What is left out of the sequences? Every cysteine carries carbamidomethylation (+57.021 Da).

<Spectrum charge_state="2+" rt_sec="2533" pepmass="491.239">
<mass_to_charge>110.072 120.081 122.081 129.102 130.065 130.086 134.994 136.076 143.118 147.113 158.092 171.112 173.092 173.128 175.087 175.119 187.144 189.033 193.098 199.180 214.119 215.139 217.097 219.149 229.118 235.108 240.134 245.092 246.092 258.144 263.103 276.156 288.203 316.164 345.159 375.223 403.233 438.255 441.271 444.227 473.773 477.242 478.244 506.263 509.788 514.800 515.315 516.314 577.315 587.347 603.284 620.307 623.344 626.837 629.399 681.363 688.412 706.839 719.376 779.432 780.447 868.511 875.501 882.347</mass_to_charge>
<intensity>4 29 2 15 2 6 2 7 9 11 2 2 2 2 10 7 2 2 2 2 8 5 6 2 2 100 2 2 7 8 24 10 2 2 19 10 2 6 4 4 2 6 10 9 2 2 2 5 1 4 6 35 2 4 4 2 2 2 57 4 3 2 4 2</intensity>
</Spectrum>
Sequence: DFVNMVEK
Estimated confidence: 99%
Molecular formula: C43H68N10O14S | Bond coverage: 6 of 7 | Protein: 60 kDa heat shock protein, mitochondrial (HSPD1, P10809) | Precursor neutral mass: 980.463 Da | Order not fixed by the main ion series: D1-F2
Marked peaks:
* 120.081 = immonium F
* 129.102 = y1-H2O
* 130.086 = y1-NH3
* 147.113 = y1
* 214.119 = int VN
* 229.118 = int VE
* 235.108 = a2
* 245.092 = b2-H2O
* 246.092 = int NM
* 258.144 = y2-H2O
* 263.103 = b2
* 276.156 = y2
* 345.159 = int VNM
* 375.223 = y3
* 444.227 = int VNMV
* 506.263 = y4
* 603.284 = y5-NH3
* 620.307 = y5
* 719.376 = y6

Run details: The sample was obtained from Homo sapiens. Fragmentation: HCD.